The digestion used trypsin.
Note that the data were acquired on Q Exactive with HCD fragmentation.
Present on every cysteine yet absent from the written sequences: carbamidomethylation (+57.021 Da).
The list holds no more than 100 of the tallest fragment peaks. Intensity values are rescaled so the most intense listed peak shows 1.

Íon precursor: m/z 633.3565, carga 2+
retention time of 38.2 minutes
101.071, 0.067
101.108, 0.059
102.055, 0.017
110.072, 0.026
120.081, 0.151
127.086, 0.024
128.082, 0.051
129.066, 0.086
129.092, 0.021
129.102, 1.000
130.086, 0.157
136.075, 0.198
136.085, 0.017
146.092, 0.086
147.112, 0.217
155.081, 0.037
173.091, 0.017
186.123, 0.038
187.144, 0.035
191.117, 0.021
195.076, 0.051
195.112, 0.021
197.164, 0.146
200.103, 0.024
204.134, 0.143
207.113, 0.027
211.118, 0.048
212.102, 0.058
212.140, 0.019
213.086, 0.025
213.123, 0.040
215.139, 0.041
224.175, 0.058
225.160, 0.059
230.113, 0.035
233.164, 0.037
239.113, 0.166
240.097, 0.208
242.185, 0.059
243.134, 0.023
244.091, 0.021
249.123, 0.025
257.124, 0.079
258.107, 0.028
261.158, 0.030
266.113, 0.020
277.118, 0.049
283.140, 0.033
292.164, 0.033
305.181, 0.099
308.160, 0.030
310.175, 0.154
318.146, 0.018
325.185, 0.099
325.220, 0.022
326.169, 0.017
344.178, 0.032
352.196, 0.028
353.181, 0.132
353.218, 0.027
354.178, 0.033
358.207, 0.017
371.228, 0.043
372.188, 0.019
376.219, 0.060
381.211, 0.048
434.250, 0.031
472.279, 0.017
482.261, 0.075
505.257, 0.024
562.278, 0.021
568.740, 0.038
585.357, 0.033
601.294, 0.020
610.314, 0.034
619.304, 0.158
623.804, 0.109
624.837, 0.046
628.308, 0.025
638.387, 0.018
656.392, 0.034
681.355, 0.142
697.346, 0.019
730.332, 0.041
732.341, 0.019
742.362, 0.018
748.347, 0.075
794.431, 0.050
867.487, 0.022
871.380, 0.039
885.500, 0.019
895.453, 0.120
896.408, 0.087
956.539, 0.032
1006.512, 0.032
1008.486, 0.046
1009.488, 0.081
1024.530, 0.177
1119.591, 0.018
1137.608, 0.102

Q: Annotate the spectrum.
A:
147.112,y1 +K
310.175,y2 +Y
381.211,y3 +A
482.261,y4 +T
610.314,y5 +Q
681.355,y6 +A
794.431,y7 +I
1024.530,y9 +ET
1137.608,y10 +L
242.185,b2 +KL
371.228,b3 +E
472.279,b4 +T
585.357,b5 +I
656.392,b6 +A
885.500,b8 +QT
956.539,b9 +A
1119.591,b10 +Y
129.102,y1-H2O
130.086,y1-NH3
292.164,y2-H2O
1006.512,y9-H2O
224.175,b2-H2O
225.160,b2-NH3
353.218,b3-H2O
638.387,b6-H2O
867.487,b8-H2O
434.250,b8-H2O++
101.108,a1
624.837,parent-NH3++
326.169,int(LET-H2O)
344.178,int(LET)
372.188,int(AQTA)
101.071,immonium Q
102.055,immonium E
136.075,immonium Y

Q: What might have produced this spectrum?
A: KLETIAQTAYK
Estimated confidence: high, 99%
Likely co-fragmented peptide: QQIFEGGEATGK [z=2] - y2 204.134, b2 257.124, y3 305.181, y4 376.219, y5 505.257, y6 562.278, y7 619.304, y8 748.347